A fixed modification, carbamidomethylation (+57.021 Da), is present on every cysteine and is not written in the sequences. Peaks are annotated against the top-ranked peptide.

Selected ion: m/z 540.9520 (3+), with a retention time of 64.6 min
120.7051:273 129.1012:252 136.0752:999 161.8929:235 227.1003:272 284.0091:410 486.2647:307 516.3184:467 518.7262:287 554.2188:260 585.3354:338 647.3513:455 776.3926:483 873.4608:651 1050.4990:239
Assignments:
516.3184	y4
647.3513	y5
776.3926	y6
873.4608	y7
486.2647	b5
585.3354	b6
227.1003	int. PE
136.0752	imm. Y
Top hit: SKGNVVYPEMLVER
Confidence: probable
Could also be: none
Calculated mass: 1619.8341 Da
Error: +0.0 ppm
Share of listed intensity explained: 67%
Bonds covered: 6 of 13
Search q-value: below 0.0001
Precursor neutral mass: 1619.834 Da
Residues the ladder does not order: S1-V5, L11-R14

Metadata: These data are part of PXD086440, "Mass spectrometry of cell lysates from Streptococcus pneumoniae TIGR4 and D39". Species in the dataset: Streptococcus pneumoniae TIGR4 and Streptococcus pneumoniae D39. The peptides result from digestion with trypsin. Acquired on Q Exactive HF.